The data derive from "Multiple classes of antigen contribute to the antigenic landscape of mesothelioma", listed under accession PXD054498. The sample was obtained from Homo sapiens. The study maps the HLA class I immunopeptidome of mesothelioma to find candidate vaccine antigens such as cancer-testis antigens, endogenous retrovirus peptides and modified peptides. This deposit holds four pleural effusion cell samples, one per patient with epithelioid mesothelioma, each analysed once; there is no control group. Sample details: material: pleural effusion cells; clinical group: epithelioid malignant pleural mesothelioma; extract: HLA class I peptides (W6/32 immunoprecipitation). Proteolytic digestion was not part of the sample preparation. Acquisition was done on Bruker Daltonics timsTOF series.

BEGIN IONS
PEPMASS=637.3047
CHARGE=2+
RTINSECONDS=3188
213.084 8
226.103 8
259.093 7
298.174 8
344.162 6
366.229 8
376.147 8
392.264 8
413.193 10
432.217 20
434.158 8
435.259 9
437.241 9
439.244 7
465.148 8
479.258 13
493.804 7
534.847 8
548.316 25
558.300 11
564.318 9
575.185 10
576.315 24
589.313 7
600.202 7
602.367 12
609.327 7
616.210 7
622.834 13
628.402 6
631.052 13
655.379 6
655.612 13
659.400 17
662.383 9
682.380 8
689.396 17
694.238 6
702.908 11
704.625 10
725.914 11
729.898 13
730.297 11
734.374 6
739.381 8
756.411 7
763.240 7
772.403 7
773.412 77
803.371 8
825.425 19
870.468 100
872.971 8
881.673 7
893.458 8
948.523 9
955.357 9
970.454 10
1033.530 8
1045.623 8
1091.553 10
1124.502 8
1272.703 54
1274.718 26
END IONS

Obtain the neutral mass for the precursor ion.
Using (m/z − 1.00728) × 2, the mass is 1272.595 Da.

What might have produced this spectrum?
(pyro)-QEYPDLIHIY (0.99)

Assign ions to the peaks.
432.217 (y3) | 773.412 (y6) | 870.468 (y7) | 1033.530 (y8) | 616.210 (b5) | 213.084 (a2) | 376.147 (a3) | 439.244 (internal PDLI) | 479.258 (internal DLIH) | 576.315 (internal PDLIH) | 689.396 (internal PDLIHI)

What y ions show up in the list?
y3, y6, y7 and y8.

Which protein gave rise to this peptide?
Nuclear autoantigen Sp-100 (SP100, P23497), residues 132 to 141; the same sequence is also encoded elsewhere (other genes: 1).